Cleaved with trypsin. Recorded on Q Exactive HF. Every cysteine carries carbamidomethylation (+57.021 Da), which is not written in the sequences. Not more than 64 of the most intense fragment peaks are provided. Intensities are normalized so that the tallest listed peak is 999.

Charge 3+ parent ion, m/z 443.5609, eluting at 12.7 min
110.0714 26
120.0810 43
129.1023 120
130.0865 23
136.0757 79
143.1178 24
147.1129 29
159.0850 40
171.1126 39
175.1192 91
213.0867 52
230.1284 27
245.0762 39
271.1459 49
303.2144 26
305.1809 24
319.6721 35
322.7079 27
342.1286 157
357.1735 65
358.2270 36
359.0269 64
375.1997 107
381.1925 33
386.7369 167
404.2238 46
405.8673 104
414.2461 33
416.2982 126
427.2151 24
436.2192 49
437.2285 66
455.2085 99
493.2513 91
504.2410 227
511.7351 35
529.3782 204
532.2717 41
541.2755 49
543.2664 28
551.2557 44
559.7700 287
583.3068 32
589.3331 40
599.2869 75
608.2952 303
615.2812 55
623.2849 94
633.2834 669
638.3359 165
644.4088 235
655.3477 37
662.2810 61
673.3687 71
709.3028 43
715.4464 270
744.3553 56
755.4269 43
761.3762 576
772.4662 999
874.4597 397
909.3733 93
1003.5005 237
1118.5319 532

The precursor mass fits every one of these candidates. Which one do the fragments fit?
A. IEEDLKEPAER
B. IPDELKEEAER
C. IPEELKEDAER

B
Matched b and y ions by option: 3 for A, 12 for B and 5 for C.

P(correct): 99%
Ion assignments: 175.1192: y1; 213.0867: int PD; 245.0762: int DE; 342.1286: int PDE; 375.1997: y3; 381.1925: y6^2+; 405.8673: y10^3+; 427.2151: a4; 455.2085: b4; 493.2513: y8-18^2+; 504.2410: y4; 551.2557: y9-17^2+; 559.7700: y9^2+; 583.3068: int PDELK; 599.2869: y10-18^2+; 608.2952: y10^2+; 633.2834: y5; 744.3553: y6-17; 761.3762: y6; 874.4597: y7; 1003.5005: y8; 1118.5319: y9